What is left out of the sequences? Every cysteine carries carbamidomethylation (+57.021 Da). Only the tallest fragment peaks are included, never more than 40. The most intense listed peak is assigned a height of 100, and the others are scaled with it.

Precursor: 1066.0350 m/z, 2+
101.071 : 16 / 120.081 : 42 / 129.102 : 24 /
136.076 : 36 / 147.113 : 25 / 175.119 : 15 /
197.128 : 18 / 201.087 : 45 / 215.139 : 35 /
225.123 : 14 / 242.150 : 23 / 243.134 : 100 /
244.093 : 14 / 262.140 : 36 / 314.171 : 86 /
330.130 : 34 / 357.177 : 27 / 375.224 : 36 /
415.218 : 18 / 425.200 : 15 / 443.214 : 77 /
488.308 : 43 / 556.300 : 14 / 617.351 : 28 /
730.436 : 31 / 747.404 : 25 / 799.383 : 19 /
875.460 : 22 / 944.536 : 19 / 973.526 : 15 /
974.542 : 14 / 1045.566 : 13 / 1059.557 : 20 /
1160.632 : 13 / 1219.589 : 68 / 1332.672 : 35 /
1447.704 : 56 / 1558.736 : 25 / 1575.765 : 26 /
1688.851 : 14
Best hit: IEAELQDICN[Deamidated]DVLELLDK - highly likely, 90%
Formula: C91H151N21O35S
Calculated monoisotopic mass: 2130.0402 Da
Explained intensity: 83%
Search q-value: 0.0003
Observed mass: 2130.055 Da
Ions assigned:
ion	m/z
Q immonium	101.071
y1-H2O	129.102
y1	147.113
int(EA)	201.087
a2	215.139
b2-H2O	225.123
int(LQ)	242.150
b2	243.134
int(QD)	244.093
y2	262.140
b3	314.171
int(EAE)	330.130
int(LQD)	357.177
y3	375.224
a4	415.218
b4-H2O	425.200
b4	443.214
y4	488.308
b5	556.300
y5	617.351
y6	730.436
b7	799.383
y8	944.536
y9	1059.557
y10	1219.589
y11	1332.672
y12	1447.704
y13-NH3	1558.736
y13	1575.765
y14	1688.851

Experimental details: Species listed for the study: Homo sapiens and Mus musculus. Conditions of this sample: strain: 4T1 (breast cancer cell line); material: exosomes from cell culture supernatant; extract: sequential ultracentrifugation, tryptic digest. Proteins were proteolysed with trypsin. Fragmentation mode: HCD.